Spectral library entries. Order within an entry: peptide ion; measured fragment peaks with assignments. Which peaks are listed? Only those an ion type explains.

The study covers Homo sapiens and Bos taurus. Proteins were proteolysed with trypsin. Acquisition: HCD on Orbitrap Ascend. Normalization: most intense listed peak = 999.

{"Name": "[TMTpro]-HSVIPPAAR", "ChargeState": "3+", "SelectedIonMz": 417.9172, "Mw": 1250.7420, "peaks": [[158.091,137,"y(1)-NH3"],[175.118,474,"y(1)"],[221.639,328,"b(1)^2"],[256.151,499,"y(5)^2"],[265.155,335,"b(2)^2"],[305.213,379,"intact tag"],[305.685,253,"b(3)-H2O^2"],[314.687,115,"b(3)^2"],[414.247,392,"y(4)"],[442.265,255,"b(1)"],[511.291,999,"y(5)"],[529.297,235,"b(2)"],[628.367,230,"b(3)"]]}
Confidence in the match: near certain